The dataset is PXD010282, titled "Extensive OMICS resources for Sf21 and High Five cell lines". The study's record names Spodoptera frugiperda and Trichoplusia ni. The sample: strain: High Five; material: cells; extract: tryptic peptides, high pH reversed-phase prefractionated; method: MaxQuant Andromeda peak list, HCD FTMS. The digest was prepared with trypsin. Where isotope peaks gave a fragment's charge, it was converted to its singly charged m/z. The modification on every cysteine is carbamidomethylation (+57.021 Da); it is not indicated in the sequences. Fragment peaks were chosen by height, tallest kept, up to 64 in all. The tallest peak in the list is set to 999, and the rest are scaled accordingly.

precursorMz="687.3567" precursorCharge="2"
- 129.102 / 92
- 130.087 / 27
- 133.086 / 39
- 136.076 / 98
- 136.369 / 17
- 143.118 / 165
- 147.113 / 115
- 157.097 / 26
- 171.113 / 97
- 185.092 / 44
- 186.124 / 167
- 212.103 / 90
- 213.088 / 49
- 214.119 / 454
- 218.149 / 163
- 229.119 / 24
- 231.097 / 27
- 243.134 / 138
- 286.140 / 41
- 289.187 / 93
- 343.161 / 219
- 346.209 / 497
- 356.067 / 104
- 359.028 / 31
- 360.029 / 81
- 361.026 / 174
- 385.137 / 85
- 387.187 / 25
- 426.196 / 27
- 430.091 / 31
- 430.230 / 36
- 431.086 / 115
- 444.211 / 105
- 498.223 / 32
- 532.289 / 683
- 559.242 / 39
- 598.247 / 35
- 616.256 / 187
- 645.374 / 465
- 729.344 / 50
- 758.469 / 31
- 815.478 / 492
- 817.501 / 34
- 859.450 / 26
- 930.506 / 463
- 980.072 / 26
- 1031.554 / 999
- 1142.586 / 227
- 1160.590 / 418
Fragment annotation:
* 1031.554 = y10
* 532.289 = y5
* 346.209 = y4
* 815.478 = y8
* 645.374 = y6
* 930.506 = y9
* 214.119 = b2
* 1160.590 = y11
* 1142.586 = y11-H2O
* 343.161 = b3
* 616.256 = b6
* 186.124 = a2
* 143.118 = int(GL-CO)
* 218.149 = y2
* 243.134 = int(IE)
* 147.113 = y1
* 444.211 = b4
* 171.113 = int(GL)
* 289.187 = y3
* 129.102 = y1-H2O
* 729.344 = b7
* 213.088 = int(ET-H2O)
* 286.140 = int(DGL)
* 559.242 = b5
* 598.247 = b6-H2O
* 130.087 = y1-NH3
* 426.196 = b4-H2O
* 231.097 = int(ET)
* 387.187 = int(TDGL)
Sequence: (+43.01)-GIETDGLLWGAAK 0.85
Modified residues: carbamylation on the N-terminus
Molecular formula: C61H96N16O20
Monoisotopic mass: 1372.6987 Da
Error: +0.1 ppm
Matched intensity: 85%
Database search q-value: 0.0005
Order not shown by the fragments: G1-I2